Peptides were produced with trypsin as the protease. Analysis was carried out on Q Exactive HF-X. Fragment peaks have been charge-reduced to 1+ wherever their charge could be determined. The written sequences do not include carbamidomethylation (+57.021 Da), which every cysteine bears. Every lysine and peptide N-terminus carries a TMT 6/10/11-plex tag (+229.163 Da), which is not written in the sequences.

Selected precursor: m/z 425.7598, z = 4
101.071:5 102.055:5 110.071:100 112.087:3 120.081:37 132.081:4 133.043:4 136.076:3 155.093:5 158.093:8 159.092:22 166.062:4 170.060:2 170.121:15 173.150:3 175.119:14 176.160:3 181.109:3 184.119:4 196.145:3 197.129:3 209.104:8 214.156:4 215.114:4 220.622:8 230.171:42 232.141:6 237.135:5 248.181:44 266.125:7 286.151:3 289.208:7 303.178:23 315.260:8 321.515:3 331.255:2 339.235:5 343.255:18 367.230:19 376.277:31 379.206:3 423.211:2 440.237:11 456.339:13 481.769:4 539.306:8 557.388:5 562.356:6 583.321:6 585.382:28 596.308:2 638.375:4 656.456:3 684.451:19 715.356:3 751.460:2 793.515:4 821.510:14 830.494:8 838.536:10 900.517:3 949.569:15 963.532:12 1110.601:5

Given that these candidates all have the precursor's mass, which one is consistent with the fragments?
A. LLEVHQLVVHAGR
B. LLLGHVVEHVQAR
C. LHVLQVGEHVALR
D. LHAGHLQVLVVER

Option A, LLEVHQLVVHAGR. Totals of matched b and y ions: 14 for A, 3 for B, 2 for C and 2 for D.

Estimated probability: 0.99
Explained peaks:
101.07,Q immonium
102.06,E immonium
110.07,H immonium
112.09,R-NH3 immonium
158.09,y1-NH3
175.12,y1
181.11,int HA-CO
209.10,int HA
215.11,y2-NH3
220.62,y4++
230.17,cleaved tag
232.14,y2
237.14,int VH
266.13,int HQ
286.15,y3-NH3
303.18,y3
315.26,a1
343.26,b1
423.21,y4-NH3
440.24,y4
456.34,b2
539.31,y5
557.39,a3
585.38,b3
638.38,y6
656.46,a4
684.45,b4
751.46,y7
793.52,a5
821.51,b5
949.57,b6